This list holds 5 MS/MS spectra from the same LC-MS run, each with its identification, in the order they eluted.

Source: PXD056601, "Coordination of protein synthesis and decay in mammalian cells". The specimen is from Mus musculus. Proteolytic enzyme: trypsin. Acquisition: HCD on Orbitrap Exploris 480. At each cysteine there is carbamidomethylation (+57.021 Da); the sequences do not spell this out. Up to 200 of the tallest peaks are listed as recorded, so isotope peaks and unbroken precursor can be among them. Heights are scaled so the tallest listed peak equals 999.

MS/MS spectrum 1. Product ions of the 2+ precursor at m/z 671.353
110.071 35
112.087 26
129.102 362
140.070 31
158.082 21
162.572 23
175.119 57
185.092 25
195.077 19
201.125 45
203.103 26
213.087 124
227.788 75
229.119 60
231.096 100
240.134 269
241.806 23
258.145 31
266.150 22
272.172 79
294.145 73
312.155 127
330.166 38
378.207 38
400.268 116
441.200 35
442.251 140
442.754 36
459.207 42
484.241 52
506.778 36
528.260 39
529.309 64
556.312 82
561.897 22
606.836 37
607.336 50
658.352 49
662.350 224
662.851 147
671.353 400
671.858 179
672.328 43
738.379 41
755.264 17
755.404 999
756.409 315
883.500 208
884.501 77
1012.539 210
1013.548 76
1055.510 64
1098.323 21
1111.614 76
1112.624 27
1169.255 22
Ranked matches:
1. ETVEKPEEKPR 99%
Ions assigned: 175.119 y1 | 272.172 y2 | 400.268 y3 | 529.309 y4 | 658.352 y5 | 755.404 y6 | 378.207 y6++ | 883.500 y7 | 442.251 y7++ | 1012.539 y8 | 506.778 y8++ | 1111.614 y9 | 556.312 y9++ | 606.836 y10++ | 231.096 b2 | 330.166 b3 | 459.207 b4 | 738.379 y6-NH3 | 213.087 b2-H2O | 312.155 b3-H2O | 441.200 b4-H2O | 203.103 a2 | 662.350 precursor-H2O++ | 671.353 precursor++ | 201.125 TV internal | 229.119 VE internal | 240.134 EK-H2O internal | 258.145 EK internal | 484.241 EKPE internal | 112.087 imm(R-NH3) | 442.754 y7++ isotope | 607.336 y10++ isotope | 662.851 precursor-H2O++ isotope | 671.858 precursor++ isotope | 756.409 y6 isotope | 884.501 y7 isotope | 1013.548 y8 isotope | 1112.624 y9 isotope

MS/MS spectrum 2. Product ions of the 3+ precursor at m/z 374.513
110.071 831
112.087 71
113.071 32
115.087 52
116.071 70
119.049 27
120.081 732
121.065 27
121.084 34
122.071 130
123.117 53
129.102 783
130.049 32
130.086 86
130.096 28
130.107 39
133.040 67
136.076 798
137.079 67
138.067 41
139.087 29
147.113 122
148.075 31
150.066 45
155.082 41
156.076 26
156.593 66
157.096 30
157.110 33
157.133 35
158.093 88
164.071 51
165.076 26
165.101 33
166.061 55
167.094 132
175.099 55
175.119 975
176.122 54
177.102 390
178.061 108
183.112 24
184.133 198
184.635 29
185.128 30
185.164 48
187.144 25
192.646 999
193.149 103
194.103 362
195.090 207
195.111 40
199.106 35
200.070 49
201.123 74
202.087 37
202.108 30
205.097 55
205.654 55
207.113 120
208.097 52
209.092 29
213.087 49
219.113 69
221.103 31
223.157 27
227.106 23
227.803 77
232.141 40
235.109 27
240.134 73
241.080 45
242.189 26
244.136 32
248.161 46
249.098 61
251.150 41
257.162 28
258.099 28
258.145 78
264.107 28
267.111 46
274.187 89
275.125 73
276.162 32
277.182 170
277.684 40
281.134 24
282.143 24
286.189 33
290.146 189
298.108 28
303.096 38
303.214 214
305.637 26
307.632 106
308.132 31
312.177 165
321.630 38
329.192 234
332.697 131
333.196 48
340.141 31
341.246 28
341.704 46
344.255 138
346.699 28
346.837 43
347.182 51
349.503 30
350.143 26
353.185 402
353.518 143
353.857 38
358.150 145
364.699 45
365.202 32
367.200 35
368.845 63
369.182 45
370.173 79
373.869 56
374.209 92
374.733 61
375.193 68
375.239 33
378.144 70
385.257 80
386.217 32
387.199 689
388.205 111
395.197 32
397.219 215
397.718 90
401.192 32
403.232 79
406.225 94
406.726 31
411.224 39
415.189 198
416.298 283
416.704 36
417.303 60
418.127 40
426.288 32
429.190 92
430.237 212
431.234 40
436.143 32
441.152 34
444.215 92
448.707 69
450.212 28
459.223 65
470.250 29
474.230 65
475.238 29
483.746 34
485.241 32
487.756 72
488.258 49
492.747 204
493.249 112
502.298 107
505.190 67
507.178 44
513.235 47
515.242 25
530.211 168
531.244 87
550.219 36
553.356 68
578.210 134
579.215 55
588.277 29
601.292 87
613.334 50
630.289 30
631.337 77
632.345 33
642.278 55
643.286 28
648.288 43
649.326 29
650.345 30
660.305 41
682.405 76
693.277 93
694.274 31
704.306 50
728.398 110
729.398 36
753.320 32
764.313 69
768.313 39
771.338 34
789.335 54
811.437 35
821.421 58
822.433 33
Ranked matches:
1. GFKEEGSPDR 99%
Ions assigned: 175.119 y1 | 290.146 y2 | 387.199 y3 | 194.103 y3++ | 474.230 y4 | 531.244 y5 | 660.305 y6 | 789.335 y7 | 459.223 y8++ | 205.097 b2 | 648.288 b6 | 158.093 y1-NH3 | 370.173 y3-NH3 | 513.235 y5-H2O | 642.278 y6-H2O | 771.338 y7-H2O | 450.212 y8-H2O++ | 630.289 b6-H2O | 177.102 a2 | 112.087 imm(R-NH3) | 120.081 imm(F) | 121.084 imm(F) isotope | 176.122 y1 isotope | 388.205 y3 isotope | 475.238 y4 isotope | 643.286 y6-H2O isotope

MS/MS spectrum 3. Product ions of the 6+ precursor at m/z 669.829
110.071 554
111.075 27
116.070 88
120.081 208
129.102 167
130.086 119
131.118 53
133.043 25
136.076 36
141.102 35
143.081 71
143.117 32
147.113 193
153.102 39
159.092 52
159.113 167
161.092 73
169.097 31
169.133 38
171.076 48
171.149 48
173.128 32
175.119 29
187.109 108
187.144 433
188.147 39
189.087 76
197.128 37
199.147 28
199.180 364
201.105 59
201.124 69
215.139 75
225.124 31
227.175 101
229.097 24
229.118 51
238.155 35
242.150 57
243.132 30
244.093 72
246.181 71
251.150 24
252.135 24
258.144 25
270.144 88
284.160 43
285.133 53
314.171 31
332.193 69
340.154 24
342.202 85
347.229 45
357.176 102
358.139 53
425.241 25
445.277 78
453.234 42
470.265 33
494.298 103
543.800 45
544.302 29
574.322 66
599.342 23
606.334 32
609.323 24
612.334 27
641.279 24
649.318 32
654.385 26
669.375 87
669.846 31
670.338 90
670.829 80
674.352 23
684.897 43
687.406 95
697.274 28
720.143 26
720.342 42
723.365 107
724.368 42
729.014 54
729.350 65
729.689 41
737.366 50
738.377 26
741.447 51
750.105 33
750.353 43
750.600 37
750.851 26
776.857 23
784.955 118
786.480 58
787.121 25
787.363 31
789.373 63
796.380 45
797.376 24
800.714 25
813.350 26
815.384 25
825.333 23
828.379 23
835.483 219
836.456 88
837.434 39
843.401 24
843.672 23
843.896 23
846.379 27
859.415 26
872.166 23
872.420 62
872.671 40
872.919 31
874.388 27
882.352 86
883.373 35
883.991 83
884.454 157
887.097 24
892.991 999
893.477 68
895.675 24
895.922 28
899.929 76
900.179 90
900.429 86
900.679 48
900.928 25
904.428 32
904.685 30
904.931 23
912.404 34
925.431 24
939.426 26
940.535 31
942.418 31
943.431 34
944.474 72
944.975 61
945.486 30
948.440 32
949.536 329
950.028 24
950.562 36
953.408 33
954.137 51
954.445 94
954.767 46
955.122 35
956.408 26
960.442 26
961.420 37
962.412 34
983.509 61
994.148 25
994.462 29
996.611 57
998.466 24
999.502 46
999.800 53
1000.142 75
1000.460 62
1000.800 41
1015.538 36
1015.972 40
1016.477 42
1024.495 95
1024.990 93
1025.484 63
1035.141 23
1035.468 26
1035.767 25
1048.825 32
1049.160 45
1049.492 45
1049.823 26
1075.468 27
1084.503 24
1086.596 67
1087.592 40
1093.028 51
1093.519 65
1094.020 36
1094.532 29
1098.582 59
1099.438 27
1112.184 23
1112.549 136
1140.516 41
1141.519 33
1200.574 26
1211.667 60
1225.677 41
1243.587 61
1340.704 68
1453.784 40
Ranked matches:
1. VSTLQDLLFHSDCVTLHCGLNEHNHHLINDFTVK 90%
Ions assigned: 147.113 y1 | 246.181 y2 | 347.229 y3 | 494.298 y4 | 609.323 y5 | 723.365 y6 | 836.456 y7 | 949.536 y8 | 1086.596 y9 | 543.800 y9++ | 612.334 y10++ | 859.415 y14++ | 944.474 y16++ | 1024.495 y17++ | 1093.028 y18++ | 729.014 y18+++ | 999.800 y25+++ | 1048.825 y26+++ | 187.109 b2 | 129.102 y1-H2O | 130.086 y1-NH3 | 1015.972 y17-NH3++ | 1084.503 y18-NH3++ | 169.097 b2-H2O | 270.144 b3-H2O | 750.353 b13-NH3++ | 159.113 a2 | 342.202 DLL internal | 357.176 LQD internal | 470.265 LQDL internal | 110.071 imm(H) | 120.081 imm(F) | 133.043 imm(C(cam)) | 111.075 imm(H) isotope | 544.302 y9++ isotope | 724.368 y6 isotope | 729.350 y18+++ isotope | 729.689 y18+++ 2nd isotope | 750.851 b13-NH3++ isotope | 944.975 y16++ isotope | 945.486 y16++ 2nd isotope | 1000.142 y25+++ isotope | 1016.477 y17-NH3++ isotope | 1024.990 y17++ isotope | 1025.484 y17++ 2nd isotope | 1049.160 y26+++ isotope | 1049.492 y26+++ 2nd isotope | 1049.823 y26+++ 3rd isotope | 1087.592 y9 isotope

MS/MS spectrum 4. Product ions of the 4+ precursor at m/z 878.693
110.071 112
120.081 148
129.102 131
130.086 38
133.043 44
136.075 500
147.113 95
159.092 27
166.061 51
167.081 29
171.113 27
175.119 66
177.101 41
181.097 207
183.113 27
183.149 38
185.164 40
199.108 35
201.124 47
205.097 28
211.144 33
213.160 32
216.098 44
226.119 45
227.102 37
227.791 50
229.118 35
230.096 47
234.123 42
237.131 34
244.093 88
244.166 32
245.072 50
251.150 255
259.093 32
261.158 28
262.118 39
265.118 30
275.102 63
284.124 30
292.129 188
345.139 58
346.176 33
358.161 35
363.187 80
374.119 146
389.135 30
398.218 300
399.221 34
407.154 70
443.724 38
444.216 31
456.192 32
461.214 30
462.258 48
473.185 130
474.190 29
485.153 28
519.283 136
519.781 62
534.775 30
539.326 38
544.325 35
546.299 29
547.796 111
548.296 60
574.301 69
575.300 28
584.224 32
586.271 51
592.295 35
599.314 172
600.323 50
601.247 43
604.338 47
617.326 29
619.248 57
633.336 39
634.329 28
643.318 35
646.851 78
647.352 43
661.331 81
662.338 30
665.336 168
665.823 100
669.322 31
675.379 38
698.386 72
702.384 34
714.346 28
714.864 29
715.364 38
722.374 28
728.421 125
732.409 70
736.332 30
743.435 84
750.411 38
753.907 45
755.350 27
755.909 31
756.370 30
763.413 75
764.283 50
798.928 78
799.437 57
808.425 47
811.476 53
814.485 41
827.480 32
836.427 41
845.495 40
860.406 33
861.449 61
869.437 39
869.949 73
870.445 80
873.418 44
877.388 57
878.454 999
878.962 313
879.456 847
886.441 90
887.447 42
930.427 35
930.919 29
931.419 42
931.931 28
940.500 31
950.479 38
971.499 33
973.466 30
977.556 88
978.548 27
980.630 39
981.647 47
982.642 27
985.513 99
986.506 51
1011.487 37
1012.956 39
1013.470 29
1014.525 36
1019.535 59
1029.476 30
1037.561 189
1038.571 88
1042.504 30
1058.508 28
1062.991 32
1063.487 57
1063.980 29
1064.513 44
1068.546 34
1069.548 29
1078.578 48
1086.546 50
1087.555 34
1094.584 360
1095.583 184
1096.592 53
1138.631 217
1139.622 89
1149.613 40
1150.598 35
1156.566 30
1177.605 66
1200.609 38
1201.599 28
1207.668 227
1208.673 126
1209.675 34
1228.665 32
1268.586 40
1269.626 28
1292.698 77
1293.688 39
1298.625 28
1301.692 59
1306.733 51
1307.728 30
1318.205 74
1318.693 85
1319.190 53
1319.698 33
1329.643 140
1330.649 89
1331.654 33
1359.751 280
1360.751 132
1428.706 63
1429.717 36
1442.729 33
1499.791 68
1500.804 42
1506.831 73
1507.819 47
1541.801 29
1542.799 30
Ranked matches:
1. YQDEEVLPPEHISPQVTNEVLGPELVHVSEK 90%
Ions assigned: 147.113 y1 | 363.187 y3 | 462.258 y4 | 599.314 y5 | 698.386 y6 | 1037.561 y9 | 519.283 y9++ | 1094.584 y10 | 547.796 y10++ | 1207.668 y11 | 604.338 y11++ | 1306.733 y12 | 292.129 b2 | 407.154 b3 | 129.102 y1-H2O | 130.086 y1-NH3 | 275.102 b2-NH3 | 973.466 b17-NH3++ | 284.124 GPE internal | 345.139 TNE internal | 358.161 EEV internal | 374.119 DEE internal | 399.221 EVLG internal | 461.214 PPEH internal | 473.185 DEEV internal | 574.301 PPEHI internal | 661.331 PPEHIS internal | 669.322 PQVTNE internal | 675.379 PELVHV internal | 110.071 imm(H) | 136.075 imm(Y) | 474.190 DEEV internal isotope | 519.781 y9++ isotope | 548.296 y10++ isotope | 575.300 PPEHI internal isotope | 662.338 PPEHIS internal isotope | 1038.571 y9 isotope | 1095.583 y10 isotope | 1096.592 y10 2nd isotope | 1208.673 y11 isotope | 1209.675 y11 2nd isotope | 1307.728 y12 isotope

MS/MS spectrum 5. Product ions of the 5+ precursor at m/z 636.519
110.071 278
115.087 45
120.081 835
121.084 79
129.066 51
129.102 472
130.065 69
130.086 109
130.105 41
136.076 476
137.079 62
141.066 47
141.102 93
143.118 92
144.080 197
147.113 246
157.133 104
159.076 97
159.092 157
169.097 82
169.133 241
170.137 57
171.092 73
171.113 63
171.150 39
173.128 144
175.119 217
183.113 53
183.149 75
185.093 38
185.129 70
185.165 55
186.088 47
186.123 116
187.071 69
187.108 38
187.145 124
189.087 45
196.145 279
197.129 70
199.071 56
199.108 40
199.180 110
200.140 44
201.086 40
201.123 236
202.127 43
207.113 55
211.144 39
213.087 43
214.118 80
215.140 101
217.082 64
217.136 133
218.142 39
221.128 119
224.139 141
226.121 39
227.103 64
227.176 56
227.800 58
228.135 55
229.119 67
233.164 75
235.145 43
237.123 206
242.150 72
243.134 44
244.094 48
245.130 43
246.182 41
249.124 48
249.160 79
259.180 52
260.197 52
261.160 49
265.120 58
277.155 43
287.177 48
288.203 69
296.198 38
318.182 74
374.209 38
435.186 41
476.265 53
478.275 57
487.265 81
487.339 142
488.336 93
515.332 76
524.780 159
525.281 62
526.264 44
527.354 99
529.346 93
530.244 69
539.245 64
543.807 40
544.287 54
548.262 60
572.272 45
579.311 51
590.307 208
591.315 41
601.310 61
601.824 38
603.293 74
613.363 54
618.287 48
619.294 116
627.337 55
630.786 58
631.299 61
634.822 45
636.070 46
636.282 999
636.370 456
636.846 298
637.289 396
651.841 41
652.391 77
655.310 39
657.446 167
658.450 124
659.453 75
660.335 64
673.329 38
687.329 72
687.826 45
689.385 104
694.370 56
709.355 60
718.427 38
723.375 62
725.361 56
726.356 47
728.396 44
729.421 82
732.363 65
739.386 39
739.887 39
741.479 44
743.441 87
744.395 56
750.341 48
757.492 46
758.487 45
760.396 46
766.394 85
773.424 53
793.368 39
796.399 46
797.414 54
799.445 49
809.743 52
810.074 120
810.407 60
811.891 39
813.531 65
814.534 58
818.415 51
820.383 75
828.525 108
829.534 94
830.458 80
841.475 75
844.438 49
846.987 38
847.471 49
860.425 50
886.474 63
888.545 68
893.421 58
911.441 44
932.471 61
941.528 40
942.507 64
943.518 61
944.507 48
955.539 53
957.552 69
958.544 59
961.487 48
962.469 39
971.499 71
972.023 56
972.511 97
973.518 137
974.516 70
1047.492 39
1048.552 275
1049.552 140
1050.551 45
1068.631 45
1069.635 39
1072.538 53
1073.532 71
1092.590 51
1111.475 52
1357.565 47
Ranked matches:
1. TYTETINHHYLLFQDTDLSSFHNLLR 90%
Ions assigned: 175.119 y1 | 288.203 y2 | 515.332 y4 | 652.391 y5 | 799.445 y6 | 973.518 y8 | 487.265 y8++ | 543.807 y9++ | 601.310 y10++ | 651.841 y11++ | 709.355 y12++ | 265.120 b2 | 630.786 b10++ | 687.329 b11++ | 318.182 y5-NH3++ | 237.123 a2 | 478.275 HNLL internal | 110.071 imm(H) | 120.081 imm(F) | 136.076 imm(Y) | 121.084 imm(F) isotope | 137.079 imm(Y) isotope | 687.826 b11++ isotope | 974.516 y8 isotope